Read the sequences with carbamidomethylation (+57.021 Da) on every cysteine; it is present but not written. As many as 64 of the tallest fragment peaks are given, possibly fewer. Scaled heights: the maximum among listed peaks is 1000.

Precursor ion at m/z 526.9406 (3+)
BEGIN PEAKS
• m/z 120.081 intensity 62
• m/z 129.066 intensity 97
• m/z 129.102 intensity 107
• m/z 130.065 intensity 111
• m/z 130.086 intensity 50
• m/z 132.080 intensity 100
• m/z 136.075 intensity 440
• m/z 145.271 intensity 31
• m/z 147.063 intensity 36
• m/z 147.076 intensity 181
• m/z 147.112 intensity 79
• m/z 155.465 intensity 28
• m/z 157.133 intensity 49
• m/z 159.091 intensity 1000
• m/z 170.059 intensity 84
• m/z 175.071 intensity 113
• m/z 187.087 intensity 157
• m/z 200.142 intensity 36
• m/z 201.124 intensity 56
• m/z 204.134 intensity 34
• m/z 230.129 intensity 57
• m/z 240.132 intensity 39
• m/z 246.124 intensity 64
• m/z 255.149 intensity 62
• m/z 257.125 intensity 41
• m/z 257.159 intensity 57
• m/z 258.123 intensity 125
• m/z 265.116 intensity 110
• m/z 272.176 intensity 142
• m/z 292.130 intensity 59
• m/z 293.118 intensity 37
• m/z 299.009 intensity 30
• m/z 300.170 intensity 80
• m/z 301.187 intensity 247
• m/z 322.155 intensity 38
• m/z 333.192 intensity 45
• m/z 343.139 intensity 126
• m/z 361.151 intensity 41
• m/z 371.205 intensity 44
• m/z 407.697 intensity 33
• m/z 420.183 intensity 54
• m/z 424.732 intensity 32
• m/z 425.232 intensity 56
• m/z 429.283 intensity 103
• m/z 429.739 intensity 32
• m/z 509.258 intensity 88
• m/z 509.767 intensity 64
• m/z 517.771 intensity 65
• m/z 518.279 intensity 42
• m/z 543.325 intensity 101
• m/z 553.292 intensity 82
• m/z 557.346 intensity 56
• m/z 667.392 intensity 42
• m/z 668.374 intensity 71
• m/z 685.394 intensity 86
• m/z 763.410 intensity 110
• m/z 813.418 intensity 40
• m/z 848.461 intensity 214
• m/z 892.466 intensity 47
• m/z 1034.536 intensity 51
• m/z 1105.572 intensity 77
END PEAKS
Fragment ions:
y1	147.112
y2	204.134
y3	301.187
y4	429.283
y5	557.346
y6	685.394
y7	848.461
y7 2+	424.732
y8	1034.536
y8 2+	517.771
y9	1105.572
y9 2+	553.292
b2	175.071
b3	361.151
y1-H2O	129.102
y1-NH3	130.086
y6-NH3	668.374
y8-NH3 2+	509.258
b3-H2O	343.139
a2	147.076
int AW-CO	230.129
int QQ	257.125
int QK	257.159
int AW	258.123
int WL-CO	272.176
int YQ	292.130
int WL	300.170
int WLA	371.205
int YQQ	420.183
immonium Y	136.075
immonium W	159.091
Possible identities: {"SSWLAWYQQKPGK": "very high, 99%"}
Calculated monoisotopic mass: 1577.7991 Da | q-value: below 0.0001 | Observed mass: 1577.800 Da | Order not fixed by the main ion series: none

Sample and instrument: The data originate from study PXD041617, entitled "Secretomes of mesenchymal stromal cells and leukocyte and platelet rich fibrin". The sample was sourced from Homo sapiens. The sample: material: L-PRF conditioned medium; extract: conditioned medium, 3 kDa ultrafiltration. The proteins were cleaved with trypsin. Instrument: LTQ Orbitrap Elite (fragmentation by HCD).